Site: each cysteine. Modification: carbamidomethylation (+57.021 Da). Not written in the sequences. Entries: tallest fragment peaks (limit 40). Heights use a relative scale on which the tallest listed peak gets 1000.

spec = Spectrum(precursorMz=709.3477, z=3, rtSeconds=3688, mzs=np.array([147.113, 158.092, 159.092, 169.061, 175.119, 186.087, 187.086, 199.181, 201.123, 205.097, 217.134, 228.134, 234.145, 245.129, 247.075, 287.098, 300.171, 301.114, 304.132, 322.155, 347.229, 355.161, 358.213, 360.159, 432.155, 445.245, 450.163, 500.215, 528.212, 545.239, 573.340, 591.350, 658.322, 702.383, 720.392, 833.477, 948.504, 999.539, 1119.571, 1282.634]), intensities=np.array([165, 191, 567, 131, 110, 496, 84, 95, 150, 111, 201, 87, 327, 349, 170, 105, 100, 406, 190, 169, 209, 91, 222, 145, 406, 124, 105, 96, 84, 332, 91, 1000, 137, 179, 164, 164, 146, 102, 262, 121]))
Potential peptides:
* NADMIIWYGNDLEPFLSK [0.99]
Molecular formula: C98H144N22O29S
Explained intensity: 86%
Bond coverage: 14 of 17
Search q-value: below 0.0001
Source protein: High-affinity zinc uptake system protein ZnuA (znuA, B6EHW0)
Residues: 71-88
Organism: Aliivibrio salmonicida
Observed mass: 2125.021 Da
Marked peaks: [(147.11, "y1"), (234.15, "y2"), (347.23, "y3"), (591.35, "y5"), (720.39, "y6"), (833.48, "y7"), (948.50, "y8"), (1119.57, "y10"), (1282.63, "y11"), (186.09, "b2"), (301.11, "b3"), (432.16, "b4"), (545.24, "b5"), (658.32, "b6"), (573.34, "y5-H2O"), (702.38, "y6-H2O"), (169.06, "b2-NH3"), (528.21, "b5-NH3"), (158.09, "a2"), (201.12, "LS internal"), (217.13, "PF-CO internal"), (245.13, "PF internal"), (247.08, "DM internal"), (287.10, "GND internal"), (300.17, "IW internal"), (358.21, "MII internal"), (360.16, "DMI internal"), (445.25, "PFLS internal"), (450.16, "YGND internal"), (159.09, "immonium W")]

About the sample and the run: Species: Aliivibrio salmonicida LFI1238. Sample conditions: strain: LFI1238; medium: minimal medium with 1% beta-chitin as sole carbon source; time: mid-exponential phase. Proteolysis: trypsin. The mass spectrometer used was Q Exactive, with HCD as the fragmentation method.